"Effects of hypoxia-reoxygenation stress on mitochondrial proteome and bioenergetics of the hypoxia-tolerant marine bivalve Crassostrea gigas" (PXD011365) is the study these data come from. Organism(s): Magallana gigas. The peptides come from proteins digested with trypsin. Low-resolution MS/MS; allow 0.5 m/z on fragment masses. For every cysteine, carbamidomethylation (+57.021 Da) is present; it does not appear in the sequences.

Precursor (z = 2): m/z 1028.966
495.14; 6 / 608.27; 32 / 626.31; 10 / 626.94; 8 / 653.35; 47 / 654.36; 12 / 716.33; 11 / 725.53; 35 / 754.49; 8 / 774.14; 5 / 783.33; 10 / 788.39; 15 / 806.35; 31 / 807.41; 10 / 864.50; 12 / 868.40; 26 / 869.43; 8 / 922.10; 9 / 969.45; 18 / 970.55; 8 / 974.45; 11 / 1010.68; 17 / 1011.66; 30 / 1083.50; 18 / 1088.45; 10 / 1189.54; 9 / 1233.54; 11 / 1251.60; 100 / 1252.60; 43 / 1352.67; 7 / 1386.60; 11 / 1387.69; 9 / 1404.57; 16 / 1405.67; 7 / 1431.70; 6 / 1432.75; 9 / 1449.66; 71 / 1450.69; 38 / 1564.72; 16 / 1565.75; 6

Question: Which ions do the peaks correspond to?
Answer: 653.35 (y5), 754.49 (y6 +T), 868.40 (y8 +GG), 969.45 (y9 +T), 1083.50 (y10 +N), 1251.60 (y12 +PA), 626.31 (y12++), 1352.67 (y13 +T), 1449.66 (y14 +P), 725.53 (y14++), 1564.72 (y15 +D), 783.33 (y15++), 864.50 (y16++ +Y), 922.10 (y17++ +D), 608.27 (b5), 806.35 (b7 +PT), 974.45 (b9 +PA), 1088.45 (b10 +N), 1189.54 (b11 +T), 1404.57 (b14 +GGT), 1233.54 (y12-H2O), 1431.70 (y14-H2O), 1432.75 (y14-NH3), 716.33 (y14-H2O++), 774.14 (y15-H2O++), 788.39 (b7-H2O), 1386.60 (b14-H2O), 654.36 (y5 M+1), 807.41 (b7 M+1), 869.43 (y8 M+1), 970.55 (y9 M+1), 1252.60 (y12 M+1), 1387.69 (b14-H2O M+1), 1405.67 (b14 M+1), 1450.69 (y14 M+1), 1565.75 (y15 M+1)

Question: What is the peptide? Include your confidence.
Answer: ITDYDPTPANTGGTPYSMR
Match confidence: 99%
Could also be: none in contention

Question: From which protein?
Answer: LIM and SH3 domain protein Lasp (CGI_10024066, K1QNP7), residues 257 to 275; the same sequence is also encoded elsewhere (other genes: 1).

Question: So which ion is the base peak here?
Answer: That's y12 at m/z 1251.60, in other words the last 12 residues (PANTGGTPYSMR), charge 1+.

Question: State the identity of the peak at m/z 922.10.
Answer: What appears at m/z 922.10 is y17++, namely the last 17 residues (DYDPTPANTGGTPYSMR), charge 2+.